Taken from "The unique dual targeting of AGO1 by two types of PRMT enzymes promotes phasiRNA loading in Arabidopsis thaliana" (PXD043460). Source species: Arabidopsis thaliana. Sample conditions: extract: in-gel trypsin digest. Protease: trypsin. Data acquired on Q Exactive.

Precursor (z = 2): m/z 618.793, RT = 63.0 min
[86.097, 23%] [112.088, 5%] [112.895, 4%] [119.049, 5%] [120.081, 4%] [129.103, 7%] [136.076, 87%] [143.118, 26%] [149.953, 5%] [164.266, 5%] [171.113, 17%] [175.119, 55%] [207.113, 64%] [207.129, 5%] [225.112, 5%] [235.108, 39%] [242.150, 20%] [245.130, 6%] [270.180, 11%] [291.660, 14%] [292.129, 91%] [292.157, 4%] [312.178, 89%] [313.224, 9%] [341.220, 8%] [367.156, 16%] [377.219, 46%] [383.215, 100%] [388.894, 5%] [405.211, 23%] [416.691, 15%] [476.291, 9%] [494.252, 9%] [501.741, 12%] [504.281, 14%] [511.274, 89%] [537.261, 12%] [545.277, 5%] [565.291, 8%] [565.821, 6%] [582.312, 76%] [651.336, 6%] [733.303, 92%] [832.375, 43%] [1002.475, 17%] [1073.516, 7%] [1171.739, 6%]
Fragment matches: L/I immonium (86.10), R-NH3 immonium (112.09), Y immonium (136.08), int. GL-CO (143.12), int. GL (171.11), y1 (175.12), a2 (207.11), b2 (235.11), int. AGL (242.15), int. GLV (270.18), y5++ (291.66), b3 (292.13), y2 (312.18), int. AGLV (341.22), y6++ (367.16), a4 (377.22), y3 (383.22), b4 (405.21), y7++ (416.69), y4-NH3 (494.25), y9++ (501.74), b5 (504.28), y4 (511.27), y10++ (537.26), y5 (582.31), y6 (733.30), y7 (832.38), y9 (1002.48), y10 (1073.52)
Best match: YAGLVC[+47.9847]AQAHR
ID confidence: 90%
PTMs: trioxidation on C6; Formula: C51H81N17O17S; Bonds covered: 10 of 10; Precursor neutral mass: 1235.571 Da